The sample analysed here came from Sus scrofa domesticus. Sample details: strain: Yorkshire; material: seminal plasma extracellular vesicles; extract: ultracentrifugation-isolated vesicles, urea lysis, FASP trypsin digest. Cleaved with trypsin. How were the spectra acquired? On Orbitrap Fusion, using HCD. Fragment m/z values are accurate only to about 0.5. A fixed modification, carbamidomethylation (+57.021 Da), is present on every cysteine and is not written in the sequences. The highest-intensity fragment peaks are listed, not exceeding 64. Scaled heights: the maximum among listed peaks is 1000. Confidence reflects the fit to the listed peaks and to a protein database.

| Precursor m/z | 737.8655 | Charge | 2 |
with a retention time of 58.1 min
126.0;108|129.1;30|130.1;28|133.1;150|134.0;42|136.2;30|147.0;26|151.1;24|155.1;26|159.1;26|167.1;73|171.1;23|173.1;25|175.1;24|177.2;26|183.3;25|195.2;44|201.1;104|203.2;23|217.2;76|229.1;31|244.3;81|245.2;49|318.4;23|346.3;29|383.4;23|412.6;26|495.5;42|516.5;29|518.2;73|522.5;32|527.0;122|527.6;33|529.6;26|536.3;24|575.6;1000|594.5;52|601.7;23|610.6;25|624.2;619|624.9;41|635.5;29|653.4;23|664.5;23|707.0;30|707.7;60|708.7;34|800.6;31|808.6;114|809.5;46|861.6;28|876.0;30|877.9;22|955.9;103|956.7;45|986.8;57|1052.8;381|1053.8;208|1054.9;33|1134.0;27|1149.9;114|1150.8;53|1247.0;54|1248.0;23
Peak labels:
y2-NH3	318.4
y3	495.5
y8²⁺	527.0
y9²⁺	575.6
y4	594.5
y10²⁺	624.2
y5	707.7
y5 M+1	708.7
y6	808.6
y6 M+1	809.5
y7	955.9
y7 M+1	956.7
y8	1052.8
y8 M+1	1053.8
y9	1149.9
y9 M+1	1150.8
y10	1247.0
y10 M+1	1248.0
Top candidate: EVPPPFTLVCCR (99%)
Chemical formula: C65H103N17O18S2
Precursor error: +3.8 ppm
Explained intensity: 63%
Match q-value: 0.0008
Measured neutral mass: 1473.716 Da
Order not shown by the fragments: E1-V2, C10-R12